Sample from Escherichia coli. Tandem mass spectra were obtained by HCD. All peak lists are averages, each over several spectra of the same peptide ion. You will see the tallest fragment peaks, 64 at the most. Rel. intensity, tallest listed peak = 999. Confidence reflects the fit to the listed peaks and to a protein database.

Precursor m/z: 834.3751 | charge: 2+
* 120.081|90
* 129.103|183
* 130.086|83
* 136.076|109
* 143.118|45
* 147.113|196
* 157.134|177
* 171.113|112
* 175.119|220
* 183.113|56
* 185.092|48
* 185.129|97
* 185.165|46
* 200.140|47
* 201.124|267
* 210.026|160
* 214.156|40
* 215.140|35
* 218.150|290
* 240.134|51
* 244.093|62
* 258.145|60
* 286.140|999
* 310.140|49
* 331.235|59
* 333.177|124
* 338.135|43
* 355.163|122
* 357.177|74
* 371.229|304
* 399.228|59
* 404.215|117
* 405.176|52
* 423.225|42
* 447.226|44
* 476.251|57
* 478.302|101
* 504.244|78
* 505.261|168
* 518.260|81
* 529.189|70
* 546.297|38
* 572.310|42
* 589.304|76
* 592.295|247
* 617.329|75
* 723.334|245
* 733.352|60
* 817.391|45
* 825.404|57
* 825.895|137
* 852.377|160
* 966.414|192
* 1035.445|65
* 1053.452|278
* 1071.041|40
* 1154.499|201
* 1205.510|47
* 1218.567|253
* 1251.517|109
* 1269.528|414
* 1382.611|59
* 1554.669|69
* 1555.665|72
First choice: IGDIS(+27.99)TSNEMSTADAK [0.98]
PTMs: formylation on S5 | Formula: C66H110N18O30S | Monoisotopic mass: 1666.7356 Da | Intensity explained: 65% | Backbone bonds with an ion: 15 of 15 | Protein's organism: Escherichia coli
Peak identities: {"129.103": "y1-H2O", "130.086": "y1-NH3", "143.118": "a2", "147.113": "y1", "171.113": "b2", "200.140": "y2-H2O", "201.124": "y2-NH3", "218.150": "y2", "244.093": "int. NE", "258.145": "a3", "286.140": "b3", "333.177": "y3", "371.229": "a4", "399.228": "b4", "404.215": "y4", "505.261": "y5", "592.295": "y6", "723.334": "y7", "852.377": "y8", "966.414": "y9", "1035.445": "y10-H2O", "1053.452": "y10", "1154.499": "y11", "1251.517": "y12-H2O", "1269.528": "y12", "1382.611": "y13", "1554.669": "y15", "1555.665": "y15 iso1"}